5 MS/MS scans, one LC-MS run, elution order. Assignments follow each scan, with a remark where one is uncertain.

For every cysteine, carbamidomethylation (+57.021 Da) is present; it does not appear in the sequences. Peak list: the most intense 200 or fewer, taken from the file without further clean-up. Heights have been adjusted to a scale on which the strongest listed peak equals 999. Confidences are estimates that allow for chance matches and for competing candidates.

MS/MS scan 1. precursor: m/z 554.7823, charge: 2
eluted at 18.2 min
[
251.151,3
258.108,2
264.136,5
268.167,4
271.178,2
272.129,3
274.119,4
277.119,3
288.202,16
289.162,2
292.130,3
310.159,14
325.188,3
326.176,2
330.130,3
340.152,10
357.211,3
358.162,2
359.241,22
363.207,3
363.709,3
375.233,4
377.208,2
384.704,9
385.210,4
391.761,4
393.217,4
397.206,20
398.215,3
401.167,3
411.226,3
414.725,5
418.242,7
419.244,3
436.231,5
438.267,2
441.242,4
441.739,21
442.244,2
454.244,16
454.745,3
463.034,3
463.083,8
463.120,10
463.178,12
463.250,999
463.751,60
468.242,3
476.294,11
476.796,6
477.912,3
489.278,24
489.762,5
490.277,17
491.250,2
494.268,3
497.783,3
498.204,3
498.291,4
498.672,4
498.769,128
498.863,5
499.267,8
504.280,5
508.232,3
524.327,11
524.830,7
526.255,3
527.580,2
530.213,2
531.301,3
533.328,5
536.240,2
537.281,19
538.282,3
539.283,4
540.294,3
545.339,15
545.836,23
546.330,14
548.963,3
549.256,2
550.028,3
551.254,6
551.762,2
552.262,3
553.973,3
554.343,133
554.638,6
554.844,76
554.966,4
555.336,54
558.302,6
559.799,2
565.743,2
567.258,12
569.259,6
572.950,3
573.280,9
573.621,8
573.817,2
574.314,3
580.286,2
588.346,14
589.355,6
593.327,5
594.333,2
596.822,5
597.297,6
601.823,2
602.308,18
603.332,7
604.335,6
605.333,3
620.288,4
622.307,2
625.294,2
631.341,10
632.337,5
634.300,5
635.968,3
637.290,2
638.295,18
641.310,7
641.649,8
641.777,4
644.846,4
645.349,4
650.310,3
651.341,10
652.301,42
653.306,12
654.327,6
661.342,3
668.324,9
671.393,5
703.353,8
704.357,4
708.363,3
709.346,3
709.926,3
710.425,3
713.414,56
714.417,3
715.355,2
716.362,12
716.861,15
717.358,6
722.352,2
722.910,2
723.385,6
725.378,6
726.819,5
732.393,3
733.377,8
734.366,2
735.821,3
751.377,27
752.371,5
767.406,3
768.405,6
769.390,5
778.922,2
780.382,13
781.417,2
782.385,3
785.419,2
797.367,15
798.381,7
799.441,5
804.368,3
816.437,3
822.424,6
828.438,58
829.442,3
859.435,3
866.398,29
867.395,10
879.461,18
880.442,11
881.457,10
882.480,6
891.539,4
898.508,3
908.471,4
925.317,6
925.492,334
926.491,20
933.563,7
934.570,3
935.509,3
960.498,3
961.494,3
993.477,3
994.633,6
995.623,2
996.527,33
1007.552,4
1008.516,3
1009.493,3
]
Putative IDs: {"EAAEPAVEPVP": "60%"}
Identified fragments: 272.129 b3, 401.167 b4, 441.242 y4, 442.244 y4 isotope, 540.294 y5, 551.254 b6-H2O, 552.262 b6-H2O isotope, 569.259 b6, 593.327 y6-H2O, 594.333 y6-H2O isotope, 650.310 b7-H2O, 668.324 b7, 797.367 b8, 908.471 y9, 993.477 b10
Another precursor seems to contribute: TLQEGQKVEFEVTR (3+, m/z 555.29): 375.233 y3, 504.280 y4, 785.419 b7, 879.461 y7, 1007.552 y8

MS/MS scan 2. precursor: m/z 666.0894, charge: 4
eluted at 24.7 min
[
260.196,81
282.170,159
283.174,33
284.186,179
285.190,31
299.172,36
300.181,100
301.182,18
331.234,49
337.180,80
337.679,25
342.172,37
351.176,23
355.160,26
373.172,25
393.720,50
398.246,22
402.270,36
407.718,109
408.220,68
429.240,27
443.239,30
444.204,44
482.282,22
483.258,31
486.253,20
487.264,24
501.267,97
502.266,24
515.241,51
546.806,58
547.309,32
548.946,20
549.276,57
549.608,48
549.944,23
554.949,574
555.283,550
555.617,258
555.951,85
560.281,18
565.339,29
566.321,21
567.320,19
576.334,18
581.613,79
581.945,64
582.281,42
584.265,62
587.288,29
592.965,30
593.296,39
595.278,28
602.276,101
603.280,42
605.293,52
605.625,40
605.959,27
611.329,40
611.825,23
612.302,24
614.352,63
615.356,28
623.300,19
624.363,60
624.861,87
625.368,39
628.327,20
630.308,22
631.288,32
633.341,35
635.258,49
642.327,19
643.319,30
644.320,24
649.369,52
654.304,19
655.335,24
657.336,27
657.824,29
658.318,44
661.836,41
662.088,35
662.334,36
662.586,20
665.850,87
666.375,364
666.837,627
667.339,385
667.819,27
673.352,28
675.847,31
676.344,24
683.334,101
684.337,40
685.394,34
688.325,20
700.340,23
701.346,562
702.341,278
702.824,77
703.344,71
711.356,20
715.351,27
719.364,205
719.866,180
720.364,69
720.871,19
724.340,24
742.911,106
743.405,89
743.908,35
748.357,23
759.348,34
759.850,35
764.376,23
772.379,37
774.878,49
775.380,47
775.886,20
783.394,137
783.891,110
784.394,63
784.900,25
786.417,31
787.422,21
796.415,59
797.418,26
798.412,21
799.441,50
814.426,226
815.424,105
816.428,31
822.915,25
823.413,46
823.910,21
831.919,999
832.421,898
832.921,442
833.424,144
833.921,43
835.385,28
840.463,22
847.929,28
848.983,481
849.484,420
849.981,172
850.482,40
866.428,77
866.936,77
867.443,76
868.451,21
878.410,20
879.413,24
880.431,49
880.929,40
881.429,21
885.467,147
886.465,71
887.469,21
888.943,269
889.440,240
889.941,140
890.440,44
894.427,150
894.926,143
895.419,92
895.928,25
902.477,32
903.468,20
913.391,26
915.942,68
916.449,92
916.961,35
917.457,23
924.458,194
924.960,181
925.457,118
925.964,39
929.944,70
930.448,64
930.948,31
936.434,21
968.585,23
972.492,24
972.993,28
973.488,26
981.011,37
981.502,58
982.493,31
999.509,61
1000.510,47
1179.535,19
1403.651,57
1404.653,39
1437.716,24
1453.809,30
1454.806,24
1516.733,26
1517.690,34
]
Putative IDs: {"AEKDASVLANPQSEEERELYAAIK": "99%"}
Molecular formula: C114H185N31O42; Bonds covered: 17 of 23; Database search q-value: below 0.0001
Identified fragments: 260.196 y2, 299.172 internal LAN, 331.234 y3, 342.172 b7-H2O(2+), 351.176 b7(2+), 355.160 internal EKD-H2O, 373.172 internal EKD, 402.270 y4, 407.718 b8(2+), 408.220 b8(2+) isotope, 443.239 b9(2+), 444.204 b4, 482.282 y8(2+), 515.241 b5, 546.806 y9(2+), 547.309 y9(2+) isotope, 554.949 y14(3+), 555.283 y14(3+) isotope, 555.617 y14(3+) 2nd isotope, 555.951 y14(3+) 3rd isotope, 565.339 y5, 584.265 b6-H2O, 592.965 y15(3+), 593.296 y15(3+) isotope, 602.276 b6, 603.280 b6 isotope, 611.329 y10(2+), 661.836 parent-NH3(4+), 662.088 parent-NH3(4+) isotope, 662.334 parent-NH3(4+) 2nd isotope, 662.586 parent-NH3(4+) 3rd isotope, 673.352 a7, 675.847 y11(2+), 676.344 y11(2+) isotope, 683.334 b7-H2O, 684.337 b7-H2O isotope, 701.346 b7, 719.364 y12(2+), 719.866 y12(2+) isotope, 720.364 y12(2+) 2nd isotope, 720.871 y12(2+) 3rd isotope, 774.878 y13-NH3(2+), 775.380 y13-NH3(2+) isotope, 775.886 y13-NH3(2+) 2nd isotope, 783.394 y13(2+), 783.891 y13(2+) isotope, 784.394 y13(2+) 2nd isotope, 784.900 y13(2+) 3rd isotope, 796.415 b8-H2O, 797.418 b8-H2O isotope, 814.426 b8, 815.424 b8 isotope, 816.428 b8 2nd isotope, 822.915 y14-H2O(2+), 823.413 y14-NH3(2+), 823.910 y14-NH3(2+) isotope, 831.919 y14(2+), 832.421 y14(2+) isotope, 832.921 y14(2+) 2nd isotope, 833.424 y14(2+) 3rd isotope, 880.431 y15-NH3(2+), 880.929 y15-NH3(2+) isotope, 881.429 y15-NH3(2+) 2nd isotope, 885.467 b9, 886.465 b9 isotope, 887.469 b9 2nd isotope, 888.943 y15(2+), 889.440 y15(2+) isotope, 889.941 y15(2+) 2nd isotope, 890.440 y15(2+) 3rd isotope, 915.942 y16-NH3(2+), 916.449 y16-NH3(2+) isotope, 924.458 y16(2+), 924.960 y16(2+) isotope, 925.457 y16(2+) 2nd isotope, 925.964 y16(2+) 3rd isotope, 972.492 y17-NH3(2+), 972.993 y17-NH3(2+) isotope, 973.488 y17-NH3(2+) 2nd isotope, 981.011 y17(2+), 981.502 b10-H2O, 982.493 b10-NH3, 999.509 b10, 1000.510 b10 isotope, 1437.716 y12

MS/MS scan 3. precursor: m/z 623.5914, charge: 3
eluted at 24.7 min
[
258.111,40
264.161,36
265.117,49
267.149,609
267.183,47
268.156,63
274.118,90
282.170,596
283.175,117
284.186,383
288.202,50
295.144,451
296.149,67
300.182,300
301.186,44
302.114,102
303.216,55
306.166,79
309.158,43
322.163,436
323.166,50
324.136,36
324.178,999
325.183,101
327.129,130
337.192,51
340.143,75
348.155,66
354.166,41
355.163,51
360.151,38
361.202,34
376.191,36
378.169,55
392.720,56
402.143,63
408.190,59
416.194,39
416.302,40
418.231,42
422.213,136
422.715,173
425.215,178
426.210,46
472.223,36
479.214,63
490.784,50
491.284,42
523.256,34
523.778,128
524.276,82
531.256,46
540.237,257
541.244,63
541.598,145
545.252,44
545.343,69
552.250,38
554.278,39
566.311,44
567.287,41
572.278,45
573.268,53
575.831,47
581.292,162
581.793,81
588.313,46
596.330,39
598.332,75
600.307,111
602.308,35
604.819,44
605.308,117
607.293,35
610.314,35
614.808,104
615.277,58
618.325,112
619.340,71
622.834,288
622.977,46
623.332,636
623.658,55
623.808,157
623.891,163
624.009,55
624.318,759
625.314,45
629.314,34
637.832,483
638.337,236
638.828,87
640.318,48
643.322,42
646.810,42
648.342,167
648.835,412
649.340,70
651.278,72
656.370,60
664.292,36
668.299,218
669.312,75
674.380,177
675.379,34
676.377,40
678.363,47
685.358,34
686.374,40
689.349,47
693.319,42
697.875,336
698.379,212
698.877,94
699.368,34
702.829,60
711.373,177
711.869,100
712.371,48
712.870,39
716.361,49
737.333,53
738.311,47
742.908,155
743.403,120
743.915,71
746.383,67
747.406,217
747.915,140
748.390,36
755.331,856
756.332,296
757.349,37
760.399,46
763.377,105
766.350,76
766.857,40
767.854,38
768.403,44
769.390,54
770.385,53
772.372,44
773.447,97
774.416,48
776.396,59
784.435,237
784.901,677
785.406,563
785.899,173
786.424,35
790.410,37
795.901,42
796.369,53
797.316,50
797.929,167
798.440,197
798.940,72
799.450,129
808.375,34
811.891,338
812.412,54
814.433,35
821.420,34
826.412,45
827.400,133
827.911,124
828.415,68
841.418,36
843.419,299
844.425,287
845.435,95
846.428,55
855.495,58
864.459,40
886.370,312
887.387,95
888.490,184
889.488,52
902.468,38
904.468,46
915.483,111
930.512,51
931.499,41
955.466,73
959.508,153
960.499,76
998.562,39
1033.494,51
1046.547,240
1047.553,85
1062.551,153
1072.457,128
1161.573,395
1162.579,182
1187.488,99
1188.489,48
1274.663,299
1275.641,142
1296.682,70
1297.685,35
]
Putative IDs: {"GCTTYVDWMSQDSYR": "99%"}
Molecular formula: C79H113N21O28S2; Bonds covered: 7 of 14; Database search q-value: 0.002
Identified fragments: 378.169 y6(2+), 402.143 b4-H2O, 408.190 y3-NH3, 425.215 y3, 540.237 y4, 541.244 y4 isotope, 651.278 y5-NH3, 668.299 y5, 737.333 y6-H2O, 738.311 y6-NH3, 755.331 y6, 756.332 y6 isotope, 797.316 b7, 886.370 y7, 1072.457 y8, 1187.488 y9, 1188.489 y9 isotope

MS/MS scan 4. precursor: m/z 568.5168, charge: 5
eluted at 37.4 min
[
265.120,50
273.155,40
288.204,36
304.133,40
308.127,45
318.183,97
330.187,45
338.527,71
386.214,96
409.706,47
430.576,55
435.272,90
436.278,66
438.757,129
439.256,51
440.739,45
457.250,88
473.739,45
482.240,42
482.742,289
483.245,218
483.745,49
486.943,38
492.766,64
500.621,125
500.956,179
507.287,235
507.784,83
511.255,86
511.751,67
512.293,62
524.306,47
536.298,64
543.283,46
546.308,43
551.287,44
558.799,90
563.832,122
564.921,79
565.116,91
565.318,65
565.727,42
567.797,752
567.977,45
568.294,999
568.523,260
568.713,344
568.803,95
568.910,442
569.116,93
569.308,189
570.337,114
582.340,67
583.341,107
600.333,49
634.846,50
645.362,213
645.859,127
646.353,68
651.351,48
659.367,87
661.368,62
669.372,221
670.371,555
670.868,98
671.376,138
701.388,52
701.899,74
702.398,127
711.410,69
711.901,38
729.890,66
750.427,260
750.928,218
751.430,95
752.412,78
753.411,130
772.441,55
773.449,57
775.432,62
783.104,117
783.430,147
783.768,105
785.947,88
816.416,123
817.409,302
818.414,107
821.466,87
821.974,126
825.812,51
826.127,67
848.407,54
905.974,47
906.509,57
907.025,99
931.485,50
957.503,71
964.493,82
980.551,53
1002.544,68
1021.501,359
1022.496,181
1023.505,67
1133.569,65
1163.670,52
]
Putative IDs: {"YTVKPGPHFGLAAPLYLHFTSPIRR": "99%"}
Molecular formula: C136H204N36O31; Bonds covered: 13 of 24; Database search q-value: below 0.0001
Identified fragments: 265.120 b2, 338.527 y8(3+), 430.576 y10(3+), 438.757 y7(2+), 439.256 y7(2+) isotope, 440.739 b8(2+), 500.621 y12(3+), 500.956 y12(3+) isotope, 507.287 y8(2+), 507.784 y8(2+) isotope, 524.306 y13(3+), 563.832 y9(2+), 564.921 parent-H2O(5+), 565.116 parent-NH3(5+), 565.318 parent-NH3(5+) isotope, 568.523 parent(5+), 634.846 b12(2+), 645.362 y10(2+), 645.859 y10(2+) isotope, 661.368 b13-H2O(2+), 670.371 b13(2+), 670.868 b13(2+) isotope, 671.376 b13(2+) 2nd isotope, 701.899 y11(2+), 750.427 y12(2+), 750.928 y12(2+) isotope, 751.430 y12(2+) 2nd isotope, 775.432 b15(2+), 783.104 y21(3+), 785.947 y13(2+), 821.466 y14(2+), 821.974 y14(2+) isotope, 825.812 y22(3+), 906.509 y16(2+)
Another precursor seems to contribute: LGFM(+15.99)SFFIR (2+, m/z 567.29): 288.204 y2, 318.183 b3, 435.272 y3, 582.340 y4, 669.372 y5

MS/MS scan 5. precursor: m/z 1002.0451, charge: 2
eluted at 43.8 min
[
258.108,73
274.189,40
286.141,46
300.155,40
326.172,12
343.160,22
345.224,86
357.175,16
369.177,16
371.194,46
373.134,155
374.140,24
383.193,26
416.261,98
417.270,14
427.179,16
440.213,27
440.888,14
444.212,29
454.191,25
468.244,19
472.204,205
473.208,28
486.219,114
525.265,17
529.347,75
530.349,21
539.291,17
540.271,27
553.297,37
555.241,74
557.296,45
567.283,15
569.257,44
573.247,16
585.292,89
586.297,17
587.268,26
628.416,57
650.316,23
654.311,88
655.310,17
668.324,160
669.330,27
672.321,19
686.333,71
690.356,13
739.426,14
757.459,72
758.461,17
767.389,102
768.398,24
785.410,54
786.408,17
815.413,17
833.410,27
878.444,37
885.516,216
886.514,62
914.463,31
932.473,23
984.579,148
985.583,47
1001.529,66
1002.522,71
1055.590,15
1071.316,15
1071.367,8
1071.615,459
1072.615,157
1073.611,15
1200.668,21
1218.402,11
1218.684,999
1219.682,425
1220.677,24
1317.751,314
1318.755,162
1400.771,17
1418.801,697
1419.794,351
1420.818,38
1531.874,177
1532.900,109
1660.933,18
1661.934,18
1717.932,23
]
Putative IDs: {"VDAGEITVFSVQEVLAAVR": "99%"}
Molecular formula: C89H147N23O29; Bonds covered: 15 of 18; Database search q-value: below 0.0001
Identified fragments: 258.108 internal QE, 274.189 y2, 286.141 b3, 300.155 internal GEI, 343.160 b4, 345.224 y3, 357.175 internal VQE, 371.194 internal AGEI, 373.134 internal DAGE, 374.140 internal DAGE isotope, 416.261 y4, 444.212 a5, 454.191 b5-H2O, 472.204 b5, 473.208 b5 isotope, 529.347 y5, 530.349 y5 isotope, 557.296 a6, 567.283 b6-H2O, 585.292 b6, 586.297 b6 isotope, 628.416 y6, 668.324 b7-H2O, 669.330 b7-H2O isotope, 686.333 b7, 757.459 y7, 758.461 y7 isotope, 767.389 b8-H2O, 768.398 b8-H2O isotope, 785.410 b8, 786.408 b8 isotope, 885.516 y8, 886.514 y8 isotope, 914.463 b9-H2O, 932.473 b9, 984.579 y9, 985.583 y9 isotope, 1071.615 y10, 1072.615 y10 isotope, 1073.611 y10 2nd isotope, 1200.668 y11-H2O, 1218.684 y11, 1219.682 y11 isotope, 1220.677 y11 2nd isotope, 1317.751 y12, 1318.755 y12 isotope, 1400.771 y13-H2O, 1418.801 y13, 1419.794 y13 isotope, 1531.874 y14, 1660.933 y15, 1661.934 y15 isotope, 1717.932 y16

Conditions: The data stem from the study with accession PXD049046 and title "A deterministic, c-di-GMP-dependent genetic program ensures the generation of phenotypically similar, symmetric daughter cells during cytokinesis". Taxon: Myxococcus xanthus. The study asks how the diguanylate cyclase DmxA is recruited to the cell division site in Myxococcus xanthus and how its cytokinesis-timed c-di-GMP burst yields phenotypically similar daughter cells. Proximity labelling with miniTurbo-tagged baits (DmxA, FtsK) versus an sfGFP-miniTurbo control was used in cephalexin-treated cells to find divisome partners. Sample details: material: cells; treatment: biotin 100 µM and cephalexin 35 µg/ml; time: 4 h; medium: 1% CTT liquid medium; extract: streptavidin enrichment of biotinylated proteins, on-bead tryptic digest. The protease used was trypsin. Setup: Orbitrap Exploris 480, HCD.